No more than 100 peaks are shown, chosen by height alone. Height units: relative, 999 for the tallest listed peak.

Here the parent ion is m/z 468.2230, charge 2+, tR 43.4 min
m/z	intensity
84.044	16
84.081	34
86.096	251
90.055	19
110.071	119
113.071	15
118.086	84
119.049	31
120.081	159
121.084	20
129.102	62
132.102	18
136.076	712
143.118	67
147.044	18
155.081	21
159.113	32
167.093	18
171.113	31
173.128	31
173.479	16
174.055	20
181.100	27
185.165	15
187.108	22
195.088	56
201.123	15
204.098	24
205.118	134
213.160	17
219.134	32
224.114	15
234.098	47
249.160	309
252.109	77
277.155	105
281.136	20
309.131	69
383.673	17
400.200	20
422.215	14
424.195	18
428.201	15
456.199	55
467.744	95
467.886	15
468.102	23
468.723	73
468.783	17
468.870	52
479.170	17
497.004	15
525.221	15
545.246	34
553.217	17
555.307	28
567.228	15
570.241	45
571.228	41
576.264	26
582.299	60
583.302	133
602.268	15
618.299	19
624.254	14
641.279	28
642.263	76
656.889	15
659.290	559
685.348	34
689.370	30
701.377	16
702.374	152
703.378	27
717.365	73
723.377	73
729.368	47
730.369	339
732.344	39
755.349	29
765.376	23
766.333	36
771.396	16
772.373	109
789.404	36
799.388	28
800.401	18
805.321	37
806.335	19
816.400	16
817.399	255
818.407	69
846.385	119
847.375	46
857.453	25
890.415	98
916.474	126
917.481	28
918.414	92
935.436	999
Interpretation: YLGGHGFNA (confidence 0.99)
PTMs: none
Molecular formula: C43H58N12O12
Theoretical neutral mass: 934.4297 Da
Precursor mass error: +1.8 ppm
Matched intensity: 53%
Protein's organism: Homo sapiens
Residues the ladder does not order: H5-F7
Marked peaks: 90.055 -> y1; 204.098 -> y2; 545.246 -> y5; 602.268 -> y6; 659.290 -> y7; 772.373 -> y8; 277.155 -> b2; 732.344 -> b7; 846.385 -> b8; 642.263 -> y7-17; 755.349 -> y8-17; 249.160 -> a2; 935.436 -> precursor; 252.109 -> internal GGH; 309.131 -> internal GGHG; 456.199 -> internal HGFN; 86.096 -> L/I immonium; 110.071 -> H immonium; 120.081 -> F immonium; 136.076 -> Y immonium; 121.084 -> F immonium isotope

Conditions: Sample species: Homo sapiens. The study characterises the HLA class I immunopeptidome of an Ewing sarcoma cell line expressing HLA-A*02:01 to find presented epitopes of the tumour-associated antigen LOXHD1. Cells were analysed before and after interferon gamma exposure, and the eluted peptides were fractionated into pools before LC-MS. Conditions of this sample: run type: fraction series; strain: SK-N-MC expressing HLA-A*02:01; material: cells; health: Ewing sarcoma; treatment: untreated; extract: HLA class I peptides (bb7.2 immunoprecipitation); fraction: 6. Protease treatment was omitted before the peptides were measured. The instrument used was Orbitrap Fusion.